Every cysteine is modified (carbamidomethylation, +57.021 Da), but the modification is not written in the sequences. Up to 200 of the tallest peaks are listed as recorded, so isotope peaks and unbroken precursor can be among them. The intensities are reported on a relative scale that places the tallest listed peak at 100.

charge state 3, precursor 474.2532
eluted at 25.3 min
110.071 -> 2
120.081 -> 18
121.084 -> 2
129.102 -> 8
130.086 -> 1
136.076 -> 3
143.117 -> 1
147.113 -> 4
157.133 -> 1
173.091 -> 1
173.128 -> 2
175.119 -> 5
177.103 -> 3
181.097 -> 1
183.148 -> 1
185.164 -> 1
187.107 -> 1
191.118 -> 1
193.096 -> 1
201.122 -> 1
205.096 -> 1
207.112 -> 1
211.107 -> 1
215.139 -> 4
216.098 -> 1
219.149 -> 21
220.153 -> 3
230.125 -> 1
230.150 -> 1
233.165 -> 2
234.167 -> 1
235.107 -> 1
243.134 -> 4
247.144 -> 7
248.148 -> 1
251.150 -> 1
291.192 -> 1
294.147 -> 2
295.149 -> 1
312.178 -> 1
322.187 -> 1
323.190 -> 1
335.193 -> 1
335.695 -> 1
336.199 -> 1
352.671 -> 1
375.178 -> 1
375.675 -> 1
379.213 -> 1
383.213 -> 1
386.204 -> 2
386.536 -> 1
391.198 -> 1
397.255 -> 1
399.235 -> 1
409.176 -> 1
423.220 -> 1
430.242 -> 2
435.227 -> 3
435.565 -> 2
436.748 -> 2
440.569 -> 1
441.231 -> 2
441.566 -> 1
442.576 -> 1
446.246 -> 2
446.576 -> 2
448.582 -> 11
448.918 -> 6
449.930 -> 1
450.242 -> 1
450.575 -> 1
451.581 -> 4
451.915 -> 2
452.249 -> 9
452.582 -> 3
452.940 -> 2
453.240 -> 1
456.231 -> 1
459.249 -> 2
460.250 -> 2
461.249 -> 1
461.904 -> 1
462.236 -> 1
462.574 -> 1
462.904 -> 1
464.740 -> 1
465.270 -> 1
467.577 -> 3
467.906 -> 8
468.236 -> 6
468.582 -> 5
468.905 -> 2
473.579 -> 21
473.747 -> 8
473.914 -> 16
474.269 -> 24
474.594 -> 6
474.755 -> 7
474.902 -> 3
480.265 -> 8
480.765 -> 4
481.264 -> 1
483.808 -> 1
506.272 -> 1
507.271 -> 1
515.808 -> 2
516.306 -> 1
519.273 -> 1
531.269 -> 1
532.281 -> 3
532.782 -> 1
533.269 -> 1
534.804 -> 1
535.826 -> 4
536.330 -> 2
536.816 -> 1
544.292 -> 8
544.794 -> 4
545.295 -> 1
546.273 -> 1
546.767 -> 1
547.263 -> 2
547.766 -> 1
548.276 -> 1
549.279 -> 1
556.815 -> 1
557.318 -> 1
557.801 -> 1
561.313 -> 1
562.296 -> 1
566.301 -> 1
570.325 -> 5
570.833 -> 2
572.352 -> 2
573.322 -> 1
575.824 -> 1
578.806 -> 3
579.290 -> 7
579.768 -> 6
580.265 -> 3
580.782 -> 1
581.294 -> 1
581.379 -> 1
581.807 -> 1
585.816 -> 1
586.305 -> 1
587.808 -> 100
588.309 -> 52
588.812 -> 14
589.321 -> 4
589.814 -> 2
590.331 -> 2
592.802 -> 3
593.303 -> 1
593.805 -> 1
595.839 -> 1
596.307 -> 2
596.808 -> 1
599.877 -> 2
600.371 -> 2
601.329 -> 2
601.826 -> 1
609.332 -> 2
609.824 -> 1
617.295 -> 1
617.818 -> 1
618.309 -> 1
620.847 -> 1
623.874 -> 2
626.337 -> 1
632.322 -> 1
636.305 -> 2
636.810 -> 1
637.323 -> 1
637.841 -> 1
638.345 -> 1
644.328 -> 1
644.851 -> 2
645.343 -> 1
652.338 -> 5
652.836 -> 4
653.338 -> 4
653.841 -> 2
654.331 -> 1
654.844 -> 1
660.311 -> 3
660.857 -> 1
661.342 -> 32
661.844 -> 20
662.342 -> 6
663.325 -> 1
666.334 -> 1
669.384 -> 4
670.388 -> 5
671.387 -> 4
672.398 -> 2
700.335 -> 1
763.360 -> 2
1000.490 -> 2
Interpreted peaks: y10 2+ = 587.808; y10 2+ isotope = 588.309; y11 2+ = 661.342; a2 = 219.149; y11 2+ isotope = 661.844; imm F = 120.081; y10 2+ 2nd isotope = 588.812; y8 2+ = 480.265; y9 2+ = 544.292; b2 = 247.144; y10-NH3 2+ = 579.290; y11 2+ 2nd isotope = 662.342; y1 = 175.119; y11-H2O 2+ = 652.338; precursor-NH3 3+ = 468.582; y9 2+ isotope = 544.794; y11-H2O 2+ isotope = 652.836; y11-H2O 2+ 2nd isotope = 653.338; y8 2+ isotope = 480.765; y10-H2O 2+ = 578.806; a2 isotope = 220.153; y7 2+ = 436.748; imm F isotope = 121.084; y11 3+ = 441.231; y11-H2O 2+ 3rd isotope = 653.841; b6 = 636.305; imm H = 110.071; y9 2+ 2nd isotope = 545.295; b4 = 462.236; y2 = 312.178; y11 3+ isotope = 441.566; internal-FS-CO = 207.112; internal-FS = 235.107; y8 2+ 2nd isotope = 481.264; internal-SQ = 216.098; b2 isotope = 248.148
ID: VFSQSSGLFRHR
Match probability: 0.99
Calculated monoisotopic mass: 1419.7371 Da
Precursor error: +0.4 ppm
Share of listed intensity explained: 49%
Bond coverage: 8 of 11
Order not fixed by the main ion series: G7-R10

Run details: Recorded for this sample: run type: standard. Fragmentation: HCD. The peptides are synthetic standards.